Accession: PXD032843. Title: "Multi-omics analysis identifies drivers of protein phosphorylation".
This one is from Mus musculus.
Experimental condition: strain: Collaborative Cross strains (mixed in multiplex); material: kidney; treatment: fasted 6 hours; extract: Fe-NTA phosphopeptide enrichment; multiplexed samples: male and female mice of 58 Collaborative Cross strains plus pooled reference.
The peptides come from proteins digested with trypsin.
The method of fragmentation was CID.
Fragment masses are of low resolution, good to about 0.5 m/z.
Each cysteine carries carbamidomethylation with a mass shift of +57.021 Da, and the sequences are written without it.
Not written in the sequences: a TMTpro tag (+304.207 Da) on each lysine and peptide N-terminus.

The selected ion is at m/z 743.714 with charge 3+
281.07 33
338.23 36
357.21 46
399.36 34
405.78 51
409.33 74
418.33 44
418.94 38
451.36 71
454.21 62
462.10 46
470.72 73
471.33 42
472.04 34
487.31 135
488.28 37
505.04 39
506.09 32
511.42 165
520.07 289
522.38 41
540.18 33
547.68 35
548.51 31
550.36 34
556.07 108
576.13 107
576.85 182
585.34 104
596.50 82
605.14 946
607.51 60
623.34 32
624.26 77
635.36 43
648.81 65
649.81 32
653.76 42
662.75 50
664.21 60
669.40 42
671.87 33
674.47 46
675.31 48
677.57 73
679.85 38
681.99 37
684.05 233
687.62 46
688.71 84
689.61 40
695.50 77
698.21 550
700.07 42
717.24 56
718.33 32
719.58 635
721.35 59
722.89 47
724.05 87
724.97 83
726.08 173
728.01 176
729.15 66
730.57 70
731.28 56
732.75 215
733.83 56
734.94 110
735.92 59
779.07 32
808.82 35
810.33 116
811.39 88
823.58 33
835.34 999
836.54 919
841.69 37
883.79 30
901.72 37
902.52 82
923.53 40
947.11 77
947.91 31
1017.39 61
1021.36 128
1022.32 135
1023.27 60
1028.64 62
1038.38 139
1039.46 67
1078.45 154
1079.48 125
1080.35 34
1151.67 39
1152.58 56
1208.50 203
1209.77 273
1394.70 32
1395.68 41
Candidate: S[+79.9663]IPQLDLGWPDTIAYR (99%)
Calculated monoisotopic mass: 2228.1203 Da | Intensity explained: 40% | Organism: Mus musculus | Neutral mass: 2228.120 Da
Ions assigned: 338.23 (y2), 472.04 (b1), 487.31 (b2-98), 488.28 (b2-98 M+1), 511.42 (y8^2+), 556.07 (b8-98^2+), 585.34 (b2), 596.50 (y10^2+), 605.14 (b8^2+), 623.34 (y5), 648.81 (b9-98^2+), 653.76 (y11^2+), 688.71 (b9-18^2+), 698.21 (b9^2+), 810.33 (b4), 835.34 (y7), 923.53 (b5), 1021.36 (y8), 1038.38 (b6), 1039.46 (b6 M+1), 1078.45 (y9), 1079.48 (y9 M+1), 1151.67 (b7), 1208.50 (b8), 1394.70 (b9)